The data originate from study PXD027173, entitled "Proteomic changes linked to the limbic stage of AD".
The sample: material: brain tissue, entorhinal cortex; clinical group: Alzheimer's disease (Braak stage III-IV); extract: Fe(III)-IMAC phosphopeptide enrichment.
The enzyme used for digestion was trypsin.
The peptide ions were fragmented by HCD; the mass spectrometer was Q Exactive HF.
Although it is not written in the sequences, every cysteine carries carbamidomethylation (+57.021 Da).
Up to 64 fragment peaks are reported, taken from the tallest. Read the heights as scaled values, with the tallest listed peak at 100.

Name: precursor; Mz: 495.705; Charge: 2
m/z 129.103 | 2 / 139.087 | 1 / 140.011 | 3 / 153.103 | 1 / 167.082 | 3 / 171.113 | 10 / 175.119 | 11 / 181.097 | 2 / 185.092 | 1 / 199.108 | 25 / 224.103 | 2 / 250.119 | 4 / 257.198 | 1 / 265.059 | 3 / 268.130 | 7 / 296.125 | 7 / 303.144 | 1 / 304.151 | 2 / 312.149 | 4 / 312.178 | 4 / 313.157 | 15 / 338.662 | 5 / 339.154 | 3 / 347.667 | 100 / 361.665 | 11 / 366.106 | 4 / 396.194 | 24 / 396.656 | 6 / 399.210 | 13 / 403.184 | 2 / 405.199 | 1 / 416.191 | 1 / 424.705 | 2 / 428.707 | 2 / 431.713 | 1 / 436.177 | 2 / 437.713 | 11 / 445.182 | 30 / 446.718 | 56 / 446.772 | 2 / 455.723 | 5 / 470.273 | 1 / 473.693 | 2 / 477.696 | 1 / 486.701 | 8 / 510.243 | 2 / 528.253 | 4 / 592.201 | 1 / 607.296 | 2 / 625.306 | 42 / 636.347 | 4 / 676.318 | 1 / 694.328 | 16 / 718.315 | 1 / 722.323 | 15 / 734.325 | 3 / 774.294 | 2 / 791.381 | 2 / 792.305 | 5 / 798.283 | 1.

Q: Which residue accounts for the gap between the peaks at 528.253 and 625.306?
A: Subtraction gives 97.053, which matches the residue mass of proline (P) (97.053).

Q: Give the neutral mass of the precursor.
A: Subtract 1.00728 from the m/z and multiply the result by 2: 989.395 Da.

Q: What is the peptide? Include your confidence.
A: {"TPS(ph)PESHR": "very high"}

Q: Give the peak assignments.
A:
- y(6)-H3PO4^2+, 347.667
- precursor-H3PO4^2+, 446.718
- y(5), 625.306
- y(7)^2+, 445.182
- b(2), 199.108
- y(7)-H3PO4^2+, 396.194
- y(6)-H3PO4, 694.328
- y(5)^2+, 313.157
- y(3), 399.210
- y(1), 175.119
- a(2), 171.113
- precursor-H2O^2+, 486.701
- b(3)-H3PO4, 268.130
- y(6)^2+, 396.656
- y(6), 792.305
- b(3), 366.106
- y(4), 528.253
- y(2), 312.178
- int PS(ph), 265.059
- y(5)-H2O, 607.296
- y(5)-H2O^2+, 304.151
- y(6)-H2O, 774.294
- y(7)-H3PO4, 791.381
- b(2)-H2O, 181.097
- y(7)-H2O^2+, 436.177
- y(4)-H2O, 510.243
- b(7)-H3PO4, 718.315
- b(5), 592.201
- b(7)-H2O, 798.283